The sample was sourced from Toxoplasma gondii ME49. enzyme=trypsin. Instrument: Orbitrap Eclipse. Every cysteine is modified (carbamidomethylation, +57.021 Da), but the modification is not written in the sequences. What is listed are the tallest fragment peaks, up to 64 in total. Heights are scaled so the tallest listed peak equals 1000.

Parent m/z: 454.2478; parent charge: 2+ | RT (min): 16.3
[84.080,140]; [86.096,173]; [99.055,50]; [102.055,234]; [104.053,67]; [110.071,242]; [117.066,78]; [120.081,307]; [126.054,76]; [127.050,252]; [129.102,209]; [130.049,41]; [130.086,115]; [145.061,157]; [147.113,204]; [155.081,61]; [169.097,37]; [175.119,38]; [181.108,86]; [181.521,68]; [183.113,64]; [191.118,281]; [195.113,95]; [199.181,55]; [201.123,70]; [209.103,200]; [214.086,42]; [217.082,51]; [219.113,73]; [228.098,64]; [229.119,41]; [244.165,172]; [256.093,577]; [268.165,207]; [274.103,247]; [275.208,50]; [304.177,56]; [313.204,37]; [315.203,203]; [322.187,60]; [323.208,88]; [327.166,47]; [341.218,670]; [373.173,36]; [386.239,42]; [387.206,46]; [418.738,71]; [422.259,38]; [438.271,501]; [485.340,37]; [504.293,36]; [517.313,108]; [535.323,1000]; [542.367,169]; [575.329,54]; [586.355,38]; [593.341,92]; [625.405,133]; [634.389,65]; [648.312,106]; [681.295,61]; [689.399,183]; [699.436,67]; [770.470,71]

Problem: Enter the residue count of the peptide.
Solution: 9 residues in total.

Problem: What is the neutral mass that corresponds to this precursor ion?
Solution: The m/z less the proton mass (1.00728), all multiplied by 2, is 906.481 Da.

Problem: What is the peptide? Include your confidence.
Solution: GSEVPPPPK
Probability correct: 0.99

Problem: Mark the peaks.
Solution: y1 at 147.113, y2 at 244.165, y3 at 341.218, y4 at 438.271, y5 at 535.323, y5²⁺ at 268.165, y6 at 634.389, b2 at 145.061, b3 at 274.103, b4 at 373.173, y1-H2O at 129.102, y1-NH3 at 130.086, y3-H2O at 323.208, b2-H2O at 127.050, b3-H2O at 256.093, a2 at 117.066, internal PP at 195.113, internal EV-CO at 201.123, internal SE at 217.082, internal EV at 229.119, K-NH3 immonium at 84.080, E immonium at 102.055

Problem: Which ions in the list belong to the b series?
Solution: b2, b3 and b4.

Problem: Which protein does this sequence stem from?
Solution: SAG-related sequence SRS44 (SRS44, S8EZL1), residues 1840 to 1848.